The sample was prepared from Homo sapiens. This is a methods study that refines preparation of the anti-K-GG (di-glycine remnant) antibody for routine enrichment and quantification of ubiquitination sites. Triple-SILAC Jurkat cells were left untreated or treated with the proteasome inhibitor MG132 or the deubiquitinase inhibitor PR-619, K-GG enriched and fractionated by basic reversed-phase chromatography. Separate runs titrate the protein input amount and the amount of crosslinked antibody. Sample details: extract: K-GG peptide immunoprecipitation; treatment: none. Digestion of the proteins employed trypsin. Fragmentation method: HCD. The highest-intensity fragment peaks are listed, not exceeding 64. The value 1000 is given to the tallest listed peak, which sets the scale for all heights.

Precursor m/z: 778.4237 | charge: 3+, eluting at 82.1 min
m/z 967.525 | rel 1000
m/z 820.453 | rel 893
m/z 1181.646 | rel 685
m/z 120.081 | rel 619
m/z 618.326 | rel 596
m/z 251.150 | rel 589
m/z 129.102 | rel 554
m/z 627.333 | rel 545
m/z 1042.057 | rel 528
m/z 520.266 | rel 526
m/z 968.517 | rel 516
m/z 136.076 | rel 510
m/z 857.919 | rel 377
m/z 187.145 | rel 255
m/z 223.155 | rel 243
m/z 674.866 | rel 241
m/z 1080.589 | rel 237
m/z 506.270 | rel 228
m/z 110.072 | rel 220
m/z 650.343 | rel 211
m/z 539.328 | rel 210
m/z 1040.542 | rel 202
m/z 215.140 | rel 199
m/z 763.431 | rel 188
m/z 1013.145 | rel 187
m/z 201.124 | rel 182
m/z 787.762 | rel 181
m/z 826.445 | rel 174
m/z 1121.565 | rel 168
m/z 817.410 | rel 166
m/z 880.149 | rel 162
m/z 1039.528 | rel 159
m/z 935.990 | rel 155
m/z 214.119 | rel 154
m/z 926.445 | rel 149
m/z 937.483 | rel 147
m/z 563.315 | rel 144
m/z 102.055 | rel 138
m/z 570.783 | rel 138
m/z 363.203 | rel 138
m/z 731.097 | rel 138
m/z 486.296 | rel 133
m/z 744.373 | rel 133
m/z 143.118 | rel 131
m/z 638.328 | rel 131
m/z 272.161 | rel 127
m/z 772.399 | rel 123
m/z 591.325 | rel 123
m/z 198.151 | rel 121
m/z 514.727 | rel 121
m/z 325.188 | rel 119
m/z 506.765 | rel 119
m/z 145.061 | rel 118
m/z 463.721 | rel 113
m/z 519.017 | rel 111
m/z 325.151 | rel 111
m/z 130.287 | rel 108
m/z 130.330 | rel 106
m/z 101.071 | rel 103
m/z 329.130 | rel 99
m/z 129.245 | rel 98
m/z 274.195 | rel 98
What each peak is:
  563.315 y5
  650.343 y6
  763.431 y7
  820.453 y8
  967.525 y9
  1080.589 y10
  1181.646 y11
  591.325 y11++
  1042.057 y19++
  251.150 b2
  926.445 b8
  463.721 b8++
  1039.528 b9
  520.266 b9++
  627.333 b11++
  129.102 y1-H2O
  618.326 b11-H2O++
  674.866 b12-H2O++
  223.155 a2
  187.145 internal IT-CO
  201.124 internal LS
  215.140 internal IT
  102.055 imm. E
  110.072 imm. H
  120.081 imm. F
Putative IDs:
1. HLKEAMTDIITLFGLSSNSKK, very high
PTMs: none
Calculated mass: 2332.2461 Da
Precursor error: +1.4 ppm
Intensity explained: 60%
Backbone bonds with an ion: 10 of 20
Residues whose order the peaks leave open: H1-L2, K3-D8, S17-K21